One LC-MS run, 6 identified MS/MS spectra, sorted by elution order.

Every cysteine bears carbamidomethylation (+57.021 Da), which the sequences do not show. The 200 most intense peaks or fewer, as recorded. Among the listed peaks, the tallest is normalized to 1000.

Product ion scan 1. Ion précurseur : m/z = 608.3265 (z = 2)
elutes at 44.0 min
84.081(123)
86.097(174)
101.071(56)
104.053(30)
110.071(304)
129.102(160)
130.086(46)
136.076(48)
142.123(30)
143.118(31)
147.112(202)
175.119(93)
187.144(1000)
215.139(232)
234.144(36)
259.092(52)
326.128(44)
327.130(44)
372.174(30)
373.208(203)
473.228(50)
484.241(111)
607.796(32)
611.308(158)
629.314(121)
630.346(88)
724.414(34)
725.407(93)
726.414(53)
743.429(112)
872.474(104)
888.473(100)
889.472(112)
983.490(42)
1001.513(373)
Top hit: TIEELKEPEK
Est. probability: 0.99
Mass error: -0.8 ppm
Backbone bonds with an ion: 6 of 9
Neutral mass: 1214.638 Da
Assignments: 147.112 -> y(1) | 373.208 -> y(3) | 630.346 -> y(5) | 743.429 -> y(6) | 872.474 -> y(7) | 1001.513 -> y(8) | 215.139 -> b(2) | 473.228 -> b(4) | 129.102 -> y(1)-H2O | 130.086 -> y(1)-NH3 | 484.241 -> y(4)-H2O | 187.144 -> a(2) | 259.092 -> int EE | 372.174 -> int IEE | 84.081 -> imm(K-NH3) | 86.097 -> imm(L/I)

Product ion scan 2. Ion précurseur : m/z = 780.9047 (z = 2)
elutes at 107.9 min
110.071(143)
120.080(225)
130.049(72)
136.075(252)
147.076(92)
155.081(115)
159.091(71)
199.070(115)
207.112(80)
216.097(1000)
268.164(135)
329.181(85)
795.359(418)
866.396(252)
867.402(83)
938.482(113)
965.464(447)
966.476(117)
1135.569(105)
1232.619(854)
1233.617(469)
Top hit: SQLPGIVAGGRDDLY
Est. probability: 0.90
Mass error: +0.3 ppm
Backbone bonds with an ion: 6 of 14
Neutral mass: 1559.795 Da
Assignments: 795.359 -> y(7) | 866.396 -> y(8) | 965.464 -> y(9) | 1135.569 -> y(11) | 1232.619 -> y(12) | 216.097 -> b(2) | 329.181 -> b(3) | 199.070 -> b(2)-NH3 | 155.081 -> int PG | 268.164 -> int LPG | 136.075 -> imm(Y) | 867.402 -> y(8)+i | 966.476 -> y(9)+i | 1233.617 -> y(12)+i

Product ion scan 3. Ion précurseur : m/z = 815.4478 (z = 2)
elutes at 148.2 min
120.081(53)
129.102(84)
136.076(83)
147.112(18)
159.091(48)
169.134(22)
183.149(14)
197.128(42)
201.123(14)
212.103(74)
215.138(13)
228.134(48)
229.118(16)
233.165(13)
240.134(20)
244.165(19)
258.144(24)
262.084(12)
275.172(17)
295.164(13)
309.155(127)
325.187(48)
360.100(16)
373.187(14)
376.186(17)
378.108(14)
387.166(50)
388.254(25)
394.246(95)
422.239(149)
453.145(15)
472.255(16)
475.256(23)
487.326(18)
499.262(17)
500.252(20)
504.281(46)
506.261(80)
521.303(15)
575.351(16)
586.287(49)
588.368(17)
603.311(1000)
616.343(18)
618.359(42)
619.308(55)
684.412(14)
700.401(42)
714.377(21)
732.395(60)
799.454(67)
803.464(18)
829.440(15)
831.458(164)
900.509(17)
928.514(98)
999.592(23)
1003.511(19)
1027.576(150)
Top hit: VEKFDLVPVPPNLY
Est. probability: 0.99
Mass error: -0.2 ppm
Backbone bonds with an ion: 9 of 13
Neutral mass: 1628.881 Da
Assignments: 295.164 -> y(2) | 506.261 -> y(4) | 603.311 -> y(5) | 229.118 -> b(2) | 504.281 -> b(4) | 619.308 -> b(5) | 732.395 -> b(6) | 831.458 -> b(7) | 928.514 -> b(8) | 1027.576 -> b(9) | 586.287 -> y(5)-NH3 | 714.377 -> b(6)-H2O | 201.123 -> a(2) | 803.464 -> a(7) | 999.592 -> a(9) | 169.134 -> int VP-CO | 197.128 -> int VP | 212.103 -> int PN | 228.134 -> int NL | 240.134 -> int EK-H2O | 258.144 -> int EK | 309.155 -> int PPN | 325.187 -> int PNL | 376.186 -> int FDL | 422.239 -> int PPNL | 475.256 -> int FDLV | 618.359 -> int PVPPNL | 120.081 -> imm(F) | 136.076 -> imm(Y)

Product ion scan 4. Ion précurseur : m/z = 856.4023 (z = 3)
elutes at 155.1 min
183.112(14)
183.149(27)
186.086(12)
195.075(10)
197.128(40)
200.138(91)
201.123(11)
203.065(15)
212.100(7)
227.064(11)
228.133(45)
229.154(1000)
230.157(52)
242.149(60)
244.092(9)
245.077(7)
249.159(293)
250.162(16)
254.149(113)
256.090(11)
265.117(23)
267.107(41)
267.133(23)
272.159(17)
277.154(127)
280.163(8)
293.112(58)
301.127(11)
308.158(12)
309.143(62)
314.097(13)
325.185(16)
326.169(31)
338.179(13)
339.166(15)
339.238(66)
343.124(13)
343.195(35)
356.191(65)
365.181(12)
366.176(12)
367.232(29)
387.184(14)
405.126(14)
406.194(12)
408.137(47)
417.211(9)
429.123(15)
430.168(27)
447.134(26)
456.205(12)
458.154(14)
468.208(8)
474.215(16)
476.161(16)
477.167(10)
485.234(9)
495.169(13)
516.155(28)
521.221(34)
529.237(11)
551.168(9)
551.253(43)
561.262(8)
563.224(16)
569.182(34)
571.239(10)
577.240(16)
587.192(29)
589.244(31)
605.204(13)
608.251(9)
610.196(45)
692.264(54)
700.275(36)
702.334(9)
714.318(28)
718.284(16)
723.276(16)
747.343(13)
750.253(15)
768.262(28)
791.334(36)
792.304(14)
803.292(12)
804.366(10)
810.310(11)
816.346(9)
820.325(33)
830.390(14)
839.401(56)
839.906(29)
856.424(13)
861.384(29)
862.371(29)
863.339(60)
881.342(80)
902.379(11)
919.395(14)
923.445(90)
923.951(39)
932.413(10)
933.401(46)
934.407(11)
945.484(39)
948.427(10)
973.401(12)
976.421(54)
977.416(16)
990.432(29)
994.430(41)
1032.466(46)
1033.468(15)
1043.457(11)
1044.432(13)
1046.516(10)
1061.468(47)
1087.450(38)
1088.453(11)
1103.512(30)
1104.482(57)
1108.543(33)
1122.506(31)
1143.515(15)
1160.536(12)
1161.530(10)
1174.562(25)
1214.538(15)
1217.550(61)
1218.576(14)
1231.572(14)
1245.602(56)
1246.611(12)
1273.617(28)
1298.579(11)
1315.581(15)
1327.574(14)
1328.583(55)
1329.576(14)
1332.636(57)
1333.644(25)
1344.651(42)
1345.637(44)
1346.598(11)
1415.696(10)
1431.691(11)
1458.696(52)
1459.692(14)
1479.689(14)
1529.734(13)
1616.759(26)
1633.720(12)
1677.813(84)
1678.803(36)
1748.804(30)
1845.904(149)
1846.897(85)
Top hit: IYEDSDSALQLQDFYHEVANPL
Est. probability: 0.90
Mass error: -0.5 ppm
Backbone bonds with an ion: 12 of 21
Neutral mass: 2566.185 Da
Assignments: 229.154 -> y(2) | 343.195 -> y(3) | 1332.636 -> y(11) | 277.154 -> b(2) | 406.194 -> b(3) | 521.221 -> b(4) | 608.251 -> b(5) | 723.276 -> b(6) | 810.310 -> b(7) | 881.342 -> b(8) | 994.430 -> b(9) | 1122.506 -> b(10) | 325.185 -> y(3)-H2O | 326.169 -> y(3)-NH3 | 1315.581 -> y(11)-NH3 | 792.304 -> b(7)-H2O | 863.339 -> b(8)-H2O | 976.421 -> b(9)-H2O | 1104.482 -> b(10)-H2O | 1217.550 -> b(11)-H2O | 1345.637 -> b(12)-H2O | 1346.598 -> b(12)-NH3 | 249.159 -> a(2) | 186.086 -> int AN | 203.065 -> int DS | 212.100 -> int NP | 227.064 -> int ED-H2O | 242.149 -> int LQ | 244.092 -> int QD | 245.077 -> int ED | 254.149 -> int SAL-H2O | 265.117 -> int YE-CO | 267.107 -> int HE | 272.159 -> int SAL | 293.112 -> int YE | 301.127 -> int YH | 366.176 -> int HEV | 387.184 -> int DSAL | 405.126 -> int DSDS | 408.137 -> int YED | 430.168 -> int YHE | 447.134 -> int EDSD | 485.234 -> int QLQD | 495.169 -> int YEDS | 529.237 -> int YHEV | 563.224 -> int DFYH | 577.240 -> int FYHE | 230.157 -> y(2)+i | 250.162 -> a(2)+i | 977.416 -> b(9)-H2O+i | 1333.644 -> y(11)+i

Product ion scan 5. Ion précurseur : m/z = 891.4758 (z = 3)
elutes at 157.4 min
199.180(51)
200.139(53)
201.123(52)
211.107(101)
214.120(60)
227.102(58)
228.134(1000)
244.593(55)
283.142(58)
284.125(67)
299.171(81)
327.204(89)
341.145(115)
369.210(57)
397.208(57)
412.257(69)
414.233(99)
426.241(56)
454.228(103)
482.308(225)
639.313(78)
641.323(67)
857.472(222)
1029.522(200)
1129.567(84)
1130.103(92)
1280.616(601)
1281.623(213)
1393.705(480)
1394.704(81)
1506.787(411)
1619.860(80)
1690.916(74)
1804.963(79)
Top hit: LNVSPENINAIILGGHGDLMMPLPR at M+1
Est. probability: 0.98
Backbone bonds with an ion: 12 of 24
Neutral mass: 2671.406 Da (M+1 peak)
Assignments: 482.308 -> y(4) | 857.472 -> y(7) | 1029.522 -> y(9) | 1280.616 -> y(12) | 1393.705 -> y(13) | 1506.787 -> y(14) | 1619.860 -> y(15) | 1690.916 -> y(16) | 1804.963 -> y(17) | 228.134 -> b(2) | 327.204 -> b(3) | 414.233 -> b(4) | 211.107 -> b(2)-NH3 | 397.208 -> b(4)-NH3 | 200.139 -> a(2) | 214.120 -> int NV | 227.102 -> int PE | 299.171 -> int INA | 341.145 -> int PEN | 412.257 -> int INAI | 454.228 -> int PENI | 639.313 -> int PENINA | 1281.623 -> y(12)+i | 1394.704 -> y(13)+i

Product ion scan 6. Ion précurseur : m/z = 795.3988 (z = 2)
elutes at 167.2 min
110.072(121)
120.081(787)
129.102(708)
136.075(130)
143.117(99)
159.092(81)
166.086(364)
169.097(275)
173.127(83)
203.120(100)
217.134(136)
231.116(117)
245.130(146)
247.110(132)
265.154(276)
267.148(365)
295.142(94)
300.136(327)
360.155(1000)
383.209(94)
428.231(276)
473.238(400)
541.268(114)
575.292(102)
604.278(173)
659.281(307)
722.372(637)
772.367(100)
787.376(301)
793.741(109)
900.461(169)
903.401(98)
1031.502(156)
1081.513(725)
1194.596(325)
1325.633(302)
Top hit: FFKPAMPFDLMVF
Est. probability: 0.99
Mass error: +0.5 ppm
Backbone bonds with an ion: 6 of 12
Neutral mass: 1588.783 Da
Assignments: 166.086 -> y(1) | 265.154 -> y(2) | 295.142 -> b(2) | 722.372 -> b(6) | 1081.513 -> b(9) | 541.268 -> b(9)^2 | 1194.596 -> b(10) | 1325.633 -> b(11) | 267.148 -> a(2) | 169.097 -> int PA | 203.120 -> int MV-CO | 217.134 -> int PF-CO | 231.116 -> int MV | 245.130 -> int PF | 300.136 -> int PAM | 360.155 -> int PFD | 428.231 -> int KPAM | 473.238 -> int PFDL | 604.278 -> int PFDLM | 659.281 -> int PAMPFD | 120.081 -> imm(F)

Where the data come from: Enzymatic digestion was performed using trypsin. Data acquired on Q Exactive Plus.